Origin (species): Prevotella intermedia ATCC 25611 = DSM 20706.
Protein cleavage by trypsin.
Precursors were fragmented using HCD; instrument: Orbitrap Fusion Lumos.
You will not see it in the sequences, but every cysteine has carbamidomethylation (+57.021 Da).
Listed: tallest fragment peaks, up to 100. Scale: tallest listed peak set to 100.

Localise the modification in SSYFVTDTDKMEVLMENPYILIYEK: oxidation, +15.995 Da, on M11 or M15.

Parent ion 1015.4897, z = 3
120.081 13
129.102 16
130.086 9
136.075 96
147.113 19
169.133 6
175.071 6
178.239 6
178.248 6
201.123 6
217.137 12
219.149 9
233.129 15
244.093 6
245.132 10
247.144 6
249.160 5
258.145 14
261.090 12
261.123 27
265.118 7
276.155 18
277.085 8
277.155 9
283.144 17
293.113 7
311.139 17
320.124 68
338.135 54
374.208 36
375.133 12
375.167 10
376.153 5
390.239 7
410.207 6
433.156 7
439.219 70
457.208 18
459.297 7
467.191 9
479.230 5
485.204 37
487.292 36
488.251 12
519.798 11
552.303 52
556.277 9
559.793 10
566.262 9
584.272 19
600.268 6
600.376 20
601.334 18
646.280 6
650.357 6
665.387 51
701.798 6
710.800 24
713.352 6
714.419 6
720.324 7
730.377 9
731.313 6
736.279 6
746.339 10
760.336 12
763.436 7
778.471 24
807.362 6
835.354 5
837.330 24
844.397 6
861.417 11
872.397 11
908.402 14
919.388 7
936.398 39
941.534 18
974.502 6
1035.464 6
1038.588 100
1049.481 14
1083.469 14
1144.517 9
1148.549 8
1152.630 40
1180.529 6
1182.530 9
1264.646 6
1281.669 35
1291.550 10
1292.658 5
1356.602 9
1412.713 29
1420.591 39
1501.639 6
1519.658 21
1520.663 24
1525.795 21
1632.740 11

The signal assigned to b12²⁺ at 710.800, y11 at 1412.713 and b12 at 1420.591 is compatible with M11 and not with M15. The modification is assigned to M11: SSYFVTDTDKM(ox)EVLMENPYILIYEK.

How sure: confident, 99%
Labelled peaks: 1038.59 [y8] | 136.08 [Y immonium] | 439.22 [y3] | 320.12 [b3-H2O] | 338.14 [b3] | 552.30 [y4] | 665.39 [y5] | 1152.63 [y9] | 1420.59 [b12] | 485.20 [b4] | 487.29 [int. PYIL] | 374.21 [int. PYI] | 1281.67 [y10] | 1412.71 [y11] | 261.12 [int. PY] | 1520.66 [b13 M+1] | 778.47 [y6] | 710.80 [b12²⁺] | 1519.66 [b13] | 1525.80 [y12] | 600.38 [int. PYILI] | 584.27 [b5] | 147.11 [y1] | 457.21 [a4] | 941.53 [y7] | 276.16 [y2] | 283.14 [int. YF-CO] | 311.14 [int. YF] | 129.10 [y1-H2O] | 233.13 [int. PY-CO] | 258.15 [y2-H2O] | 120.08 [F immonium] | 488.25 [int. NPYI] | 217.14 [int. LM-CO] | 261.09 [int. ME] | 375.13 [int. MEN] | 760.34 [b13²⁺] | 519.80 [y8²⁺] | 1632.74 [b14] | 1291.55 [b11] | 375.17 [int. NPY] | 245.13 [int. LM] | 130.09 [y1-NH3] | 219.15 [int. FV-CO] | 556.28 [a5] | 277.16 [int. YI] | 1356.60 [b12-CH4SO] | 467.19 [b4-H2O] | 566.26 [b5-H2O] | 1144.52 [b10] | 277.09 [int. M(ox)E] | 265.12 [int. YE-CO] | 293.11 [int. YE] | 433.16 [int. TDTD] | 763.44 [int. PYILIY] | 390.24 [int. YIL] | 247.14 [int. FV] | 244.09 [int. EN] | 1264.65 [y10-NH3] | 646.28 [b11²⁺] | 175.07 [b2] | 1501.64 [b13-H2O] | 701.80 [b12-H2O²⁺] | 410.21 [int. YFV] | 201.12 [int. VT] | 376.15 [int. M(ox)EV] | 249.16 [int. YI-CO]